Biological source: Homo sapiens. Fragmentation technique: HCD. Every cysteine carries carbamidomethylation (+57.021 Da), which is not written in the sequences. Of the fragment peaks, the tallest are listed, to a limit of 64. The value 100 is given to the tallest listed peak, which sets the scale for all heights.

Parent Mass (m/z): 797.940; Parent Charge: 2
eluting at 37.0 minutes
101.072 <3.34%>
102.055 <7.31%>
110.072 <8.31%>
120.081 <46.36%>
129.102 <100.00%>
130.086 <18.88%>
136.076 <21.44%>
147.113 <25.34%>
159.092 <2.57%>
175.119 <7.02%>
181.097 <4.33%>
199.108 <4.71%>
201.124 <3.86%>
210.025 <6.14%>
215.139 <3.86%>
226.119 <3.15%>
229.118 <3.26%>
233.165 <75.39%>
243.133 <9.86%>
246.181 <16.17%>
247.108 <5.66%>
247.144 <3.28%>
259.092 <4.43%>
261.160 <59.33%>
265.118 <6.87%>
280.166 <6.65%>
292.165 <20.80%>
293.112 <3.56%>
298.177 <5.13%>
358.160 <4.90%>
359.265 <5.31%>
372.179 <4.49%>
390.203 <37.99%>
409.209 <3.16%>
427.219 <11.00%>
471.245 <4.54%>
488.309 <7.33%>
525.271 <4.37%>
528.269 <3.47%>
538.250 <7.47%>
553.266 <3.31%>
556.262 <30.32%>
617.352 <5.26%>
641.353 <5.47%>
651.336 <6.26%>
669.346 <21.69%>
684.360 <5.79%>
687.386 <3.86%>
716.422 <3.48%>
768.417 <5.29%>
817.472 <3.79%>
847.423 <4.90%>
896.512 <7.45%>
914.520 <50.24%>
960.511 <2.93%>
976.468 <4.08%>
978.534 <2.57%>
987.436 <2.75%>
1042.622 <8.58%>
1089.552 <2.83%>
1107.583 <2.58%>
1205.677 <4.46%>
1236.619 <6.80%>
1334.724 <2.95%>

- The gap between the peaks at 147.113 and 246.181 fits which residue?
  The distance between the peaks is 99.068, which fits the residue mass of valine (V), 99.068.

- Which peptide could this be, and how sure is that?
  FLEYKPTVEEIVK
ID confidence: confident, 99%

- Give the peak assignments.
  m/z 129.10: y1-H2O
m/z 233.17: a2
m/z 261.16: b2
m/z 914.52: y8
m/z 120.08: immonium F
m/z 390.20: b3
m/z 556.26: int PTVEE
m/z 147.11: y1
m/z 669.35: int PTVEEI
m/z 136.08: immonium Y
m/z 292.17: int YK
m/z 130.09: y1-NH3
m/z 246.18: y2
m/z 427.22: int PTVE
m/z 243.13: int LE
m/z 1042.62: y9
m/z 896.51: y8-H2O
m/z 488.31: y4
m/z 102.06: immonium E
m/z 265.12: int EY-CO
m/z 1236.62: b10
m/z 280.17: int PTV-H2O
m/z 359.27: y3
m/z 617.35: y5
m/z 298.18: int PTV
m/z 358.16: int VEE
m/z 199.11: int PT
m/z 471.25: int VEEI
m/z 372.18: int EEI
m/z 1205.68: y10
m/z 259.09: int EE
m/z 525.27: a4
m/z 181.10: int PT-H2O
m/z 201.12: int TV
m/z 215.14: int LE-CO
m/z 817.47: y7
m/z 293.11: int EY
m/z 716.42: y6
m/z 553.27: b4
m/z 229.12: int VE
m/z 1334.72: y11
m/z 960.51: b8-H2O
m/z 1089.55: b9-H2O
m/z 1107.58: b9
m/z 978.53: b8

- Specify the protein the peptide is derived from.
  Zona pellucida-binding protein 1 (ZPBP, Q9BS86), residues 141 to 153.

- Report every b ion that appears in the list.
  b2, b3, b4, b8, b9 and b10.

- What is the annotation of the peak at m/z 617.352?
  The peak at m/z 617.352 belongs to y5, i.e. the last 5 residues (EEIVK), charge 1+.

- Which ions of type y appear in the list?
  y1, y2, y3, y4, y5, y6, y7, y8, y9, y10 and y11.